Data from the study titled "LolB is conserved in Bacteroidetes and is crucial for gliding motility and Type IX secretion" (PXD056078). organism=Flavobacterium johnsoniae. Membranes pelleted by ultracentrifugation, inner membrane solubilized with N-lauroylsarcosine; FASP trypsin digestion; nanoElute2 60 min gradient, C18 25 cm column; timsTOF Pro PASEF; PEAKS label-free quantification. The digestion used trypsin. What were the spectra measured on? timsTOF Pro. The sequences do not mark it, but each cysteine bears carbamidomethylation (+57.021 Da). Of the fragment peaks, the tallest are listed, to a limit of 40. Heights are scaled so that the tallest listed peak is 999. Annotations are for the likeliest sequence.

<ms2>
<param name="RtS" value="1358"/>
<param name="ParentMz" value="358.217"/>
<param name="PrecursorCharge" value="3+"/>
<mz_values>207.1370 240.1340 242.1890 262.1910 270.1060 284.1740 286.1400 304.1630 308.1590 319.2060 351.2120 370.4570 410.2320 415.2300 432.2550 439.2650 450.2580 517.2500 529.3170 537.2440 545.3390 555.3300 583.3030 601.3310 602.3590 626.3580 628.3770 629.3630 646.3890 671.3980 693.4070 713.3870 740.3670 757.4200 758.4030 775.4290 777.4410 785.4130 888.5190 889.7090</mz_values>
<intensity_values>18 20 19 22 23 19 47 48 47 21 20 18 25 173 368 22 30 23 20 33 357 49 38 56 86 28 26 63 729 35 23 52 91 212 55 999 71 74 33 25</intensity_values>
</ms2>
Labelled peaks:
m/z 304.1630: y2 +ER
m/z 432.2550: y3 +K
m/z 545.3390: y4 +I
m/z 646.3890: y5 +T
m/z 775.4290: y6 +E
m/z 888.5190: y7 +I
m/z 415.2300: y3-NH3
m/z 628.3770: y5-H2O
m/z 629.3630: y5-NH3
m/z 757.4200: y6-H2O
m/z 758.4030: y6-NH3
Interpretation: LAIETIKER, probability 0.99
Molecular formula: C47H85N13O15
Calculated monoisotopic mass: 1071.6288 Da
Intensity explained: 74%
Bonds covered: 6 of 8
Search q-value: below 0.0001